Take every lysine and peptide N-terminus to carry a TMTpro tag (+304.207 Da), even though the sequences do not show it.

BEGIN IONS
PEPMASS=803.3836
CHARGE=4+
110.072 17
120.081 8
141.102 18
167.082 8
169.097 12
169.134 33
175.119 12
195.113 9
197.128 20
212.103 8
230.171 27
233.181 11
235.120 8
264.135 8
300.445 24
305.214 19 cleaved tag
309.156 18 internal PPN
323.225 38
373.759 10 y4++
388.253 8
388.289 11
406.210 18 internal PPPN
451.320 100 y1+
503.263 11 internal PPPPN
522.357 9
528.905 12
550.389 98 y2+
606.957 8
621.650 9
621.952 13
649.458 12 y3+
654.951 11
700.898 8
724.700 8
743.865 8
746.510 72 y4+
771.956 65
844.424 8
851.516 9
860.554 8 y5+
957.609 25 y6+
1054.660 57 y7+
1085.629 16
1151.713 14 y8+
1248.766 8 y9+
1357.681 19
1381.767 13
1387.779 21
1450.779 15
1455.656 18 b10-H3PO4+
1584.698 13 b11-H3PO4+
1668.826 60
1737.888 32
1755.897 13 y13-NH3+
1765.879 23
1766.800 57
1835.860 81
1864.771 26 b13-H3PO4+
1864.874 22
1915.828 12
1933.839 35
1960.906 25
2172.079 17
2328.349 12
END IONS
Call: AGT[Phospho]RTDS[Phospho]REDEIS[Phospho]PPPPNPVVK (very low); AGTRT[Phospho]DS[Phospho]REDEIS[Phospho]PPPPNPVVK (very low); AGT[Phospho]RT[Phospho]DSREDEIS[Phospho]PPPPNPVVK (very low)
Too few site-determining ions to place the modification firmly.

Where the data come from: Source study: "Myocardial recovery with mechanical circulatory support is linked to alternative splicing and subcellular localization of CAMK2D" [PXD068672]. Source species: Homo sapiens. Recorded for this sample: material: left ventricular myocardium. Cleavage enzyme: trypsin. Analysis was carried out on Q Exactive HF-X. These are deconvoluted peaks, so an ion of higher charge, the precursor included, can appear at its 1+ m/z.